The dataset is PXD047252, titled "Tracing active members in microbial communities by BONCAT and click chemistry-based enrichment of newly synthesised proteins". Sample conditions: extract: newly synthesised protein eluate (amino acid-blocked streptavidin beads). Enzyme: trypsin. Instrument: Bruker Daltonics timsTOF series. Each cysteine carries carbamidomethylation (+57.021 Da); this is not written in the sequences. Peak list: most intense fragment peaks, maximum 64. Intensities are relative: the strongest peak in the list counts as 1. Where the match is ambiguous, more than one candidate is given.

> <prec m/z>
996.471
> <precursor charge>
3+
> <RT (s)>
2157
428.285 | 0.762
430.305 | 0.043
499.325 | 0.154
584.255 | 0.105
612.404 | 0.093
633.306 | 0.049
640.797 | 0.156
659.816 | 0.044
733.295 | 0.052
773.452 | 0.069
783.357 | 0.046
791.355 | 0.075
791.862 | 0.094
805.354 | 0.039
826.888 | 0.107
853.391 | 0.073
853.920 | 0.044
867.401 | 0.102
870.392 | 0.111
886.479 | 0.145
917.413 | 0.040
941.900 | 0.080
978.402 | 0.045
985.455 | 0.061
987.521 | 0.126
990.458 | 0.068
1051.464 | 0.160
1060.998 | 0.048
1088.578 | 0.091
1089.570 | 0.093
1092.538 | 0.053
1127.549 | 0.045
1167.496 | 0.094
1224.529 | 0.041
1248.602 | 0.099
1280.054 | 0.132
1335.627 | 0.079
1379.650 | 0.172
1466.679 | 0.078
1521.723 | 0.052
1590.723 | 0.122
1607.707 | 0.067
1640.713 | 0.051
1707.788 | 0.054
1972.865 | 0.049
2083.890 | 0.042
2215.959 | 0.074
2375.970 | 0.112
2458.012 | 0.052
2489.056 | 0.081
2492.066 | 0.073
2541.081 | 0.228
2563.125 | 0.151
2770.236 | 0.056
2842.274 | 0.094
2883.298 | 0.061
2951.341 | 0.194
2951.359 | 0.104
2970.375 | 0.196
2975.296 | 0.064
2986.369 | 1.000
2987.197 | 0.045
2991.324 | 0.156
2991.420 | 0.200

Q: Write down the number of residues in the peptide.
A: 28 amino acid residues.

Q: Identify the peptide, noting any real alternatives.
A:
1. GANFDKYAGQDIVSN[Deamidated]ASCTTNCLAPLAK (prob. 0.98)

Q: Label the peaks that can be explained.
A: 428.29: y4, 499.33: y5, 612.40: y6, 886.48: y8, 987.52: y9, 1088.58: y10, 1248.60: y11, 1335.63: y12, 1521.72: y14, 1707.79: y16, 1061.00: y20 2+, 633.31: b6, 867.40: b8, 1167.50: b11, 584.26: b11 2+, 640.80: b12 2+, 1379.65: b13, 1466.68: b14, 791.36: b15 2+, 826.89: b16 2+, 870.39: b17 2+, 1051.46: b20 2+, 2215.96: b21, 2375.97: b22, 2489.06: b23, 2770.24: b26, 659.82: y12-NH3 2+, 1590.72: y15-H2O, 2842.27: y26-NH3, 941.90: b18-NH3 2+, 2083.89: b20-H2O, 990.46: p-H2O 3+, 791.86: b15 2+ isotope

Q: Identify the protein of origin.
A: Glyceraldehyde-3-phosphate dehydrogenase A (gapA, P0A9B4, Escherichia coli), residues 133 to 160.

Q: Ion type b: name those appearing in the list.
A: b6, b8, b11, b12, b13, b14, b15, b16, b17, b20, b21, b22, b23 and b26.

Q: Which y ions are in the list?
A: y4, y5, y6, y8, y9, y10, y11, y12, y14, y16 and y20.

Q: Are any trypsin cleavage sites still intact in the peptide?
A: Yes, 1; the enzyme did not cut after K6.